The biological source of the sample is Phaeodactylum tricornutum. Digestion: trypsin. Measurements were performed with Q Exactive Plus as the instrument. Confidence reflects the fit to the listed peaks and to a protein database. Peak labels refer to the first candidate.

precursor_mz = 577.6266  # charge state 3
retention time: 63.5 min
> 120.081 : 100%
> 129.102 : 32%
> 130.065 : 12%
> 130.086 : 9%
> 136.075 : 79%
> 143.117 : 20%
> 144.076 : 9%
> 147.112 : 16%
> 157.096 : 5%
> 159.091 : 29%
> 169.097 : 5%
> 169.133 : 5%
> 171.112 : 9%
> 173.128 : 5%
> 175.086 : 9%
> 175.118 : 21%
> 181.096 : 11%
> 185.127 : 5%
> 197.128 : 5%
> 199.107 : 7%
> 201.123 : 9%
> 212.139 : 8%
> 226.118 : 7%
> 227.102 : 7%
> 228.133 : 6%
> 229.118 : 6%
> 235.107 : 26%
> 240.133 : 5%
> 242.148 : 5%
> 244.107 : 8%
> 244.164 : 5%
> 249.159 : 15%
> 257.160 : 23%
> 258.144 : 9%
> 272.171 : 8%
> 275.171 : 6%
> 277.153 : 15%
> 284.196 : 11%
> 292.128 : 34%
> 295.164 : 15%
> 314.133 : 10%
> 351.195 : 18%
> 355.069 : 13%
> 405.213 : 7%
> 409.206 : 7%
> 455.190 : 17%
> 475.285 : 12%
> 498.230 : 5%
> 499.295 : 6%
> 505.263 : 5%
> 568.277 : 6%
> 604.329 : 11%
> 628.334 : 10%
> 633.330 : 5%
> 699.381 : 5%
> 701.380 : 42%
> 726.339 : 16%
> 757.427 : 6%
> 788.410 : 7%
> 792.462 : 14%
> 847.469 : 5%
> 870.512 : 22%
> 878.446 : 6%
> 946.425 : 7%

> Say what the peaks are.
120.081 → Imm-F
129.102 → y1-H2O
130.086 → y1-NH3
136.075 → Imm-Y
147.112 → y1
173.128 → SI-CO internal
199.107 → PE-CO internal
201.123 → SI internal
227.102 → PE internal
229.118 → ID internal
235.107 → FS internal
242.148 → IQ internal
249.159 → YL-CO internal
257.160 → y2-H2O
258.144 → y2-NH3
275.171 → y2
277.153 → YL internal
292.128 → b2
314.133 → SPE internal
351.195 → y6++
405.213 → QYL internal
455.190 → b3
475.285 → y4
505.263 → YLID internal
568.277 → b4
604.329 → y5
701.380 → y6
788.410 → y7

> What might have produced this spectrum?
YQYLIDFSPESIQK, very strong